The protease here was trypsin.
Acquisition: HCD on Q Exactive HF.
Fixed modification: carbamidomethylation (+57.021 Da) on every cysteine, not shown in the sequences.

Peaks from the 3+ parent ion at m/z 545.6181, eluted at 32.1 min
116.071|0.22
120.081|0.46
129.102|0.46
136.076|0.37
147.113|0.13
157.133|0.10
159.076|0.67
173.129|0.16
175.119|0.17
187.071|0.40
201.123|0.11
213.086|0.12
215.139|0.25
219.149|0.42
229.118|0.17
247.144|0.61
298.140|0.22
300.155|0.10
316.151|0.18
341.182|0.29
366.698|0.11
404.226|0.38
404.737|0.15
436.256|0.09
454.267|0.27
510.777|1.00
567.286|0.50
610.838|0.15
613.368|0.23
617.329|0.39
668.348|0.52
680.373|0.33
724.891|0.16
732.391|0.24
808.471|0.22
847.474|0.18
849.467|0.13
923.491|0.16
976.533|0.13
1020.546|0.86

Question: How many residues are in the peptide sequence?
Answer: 15 amino acid residues.

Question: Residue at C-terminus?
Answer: That is arginine (R).

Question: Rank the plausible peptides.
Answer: DAIDSLPDKLYGATR
Reliability: 0.99

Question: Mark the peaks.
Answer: y1 (175.119) | y4 (404.226) | y5 (567.286) | y6 (680.373) | y7 (808.471) | y7++ (404.737) | y8 (923.491) | y9 (1020.546) | y9++ (510.777) | y11++ (610.838) | y12++ (668.348) | y13++ (724.891) | b2 (187.071) | b3 (300.155) | a2 (159.076) | internal-SL-CO (173.129) | internal-SL (201.123) | internal-PD (213.086) | internal-ID (229.118) | internal-IDS-H2O (298.140) | internal-IDS (316.151) | internal-PDK (341.182) | internal-LPDK (454.267) | internal-PDKLY (617.329) | imm Y (136.076)